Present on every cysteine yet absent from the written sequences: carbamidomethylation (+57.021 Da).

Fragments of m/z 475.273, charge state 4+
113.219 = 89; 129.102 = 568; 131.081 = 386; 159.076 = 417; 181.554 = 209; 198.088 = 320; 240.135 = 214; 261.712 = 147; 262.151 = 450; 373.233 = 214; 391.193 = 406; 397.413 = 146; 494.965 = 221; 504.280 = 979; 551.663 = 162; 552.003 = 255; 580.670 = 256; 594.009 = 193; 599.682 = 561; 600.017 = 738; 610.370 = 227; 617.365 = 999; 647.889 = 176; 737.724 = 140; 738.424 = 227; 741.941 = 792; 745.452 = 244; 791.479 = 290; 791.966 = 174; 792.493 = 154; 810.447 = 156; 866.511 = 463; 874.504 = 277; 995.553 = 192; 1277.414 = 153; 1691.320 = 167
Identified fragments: a2 at 131.081, b2 at 159.076, y2 at 262.151, y6++ at 373.233, y3 at 391.193, y12+++ at 494.965, y4 at 504.280, y14+++ at 551.663, y15+++ at 580.670, y16+++ at 599.682, y16+++ isotope at 600.017, y5 at 617.365, y12++ at 741.941, y6 at 745.452, y13++ at 791.479, b15-NH3++ at 810.447, y7 at 874.504
Match: TGSAVPRELLEKLIESR
Chance of being right: 0.99
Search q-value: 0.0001
Taxon: Homo sapiens
Measured neutral mass: 1897.063 Da
Order not shown by the fragments: P6-L10, S16-R17

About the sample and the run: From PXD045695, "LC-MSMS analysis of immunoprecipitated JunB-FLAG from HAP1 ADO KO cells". This sample is of Homo sapiens origin. Enzyme used for proteolysis: trypsin. Instrument: Orbitrap Eclipse; fragmentation: HCD.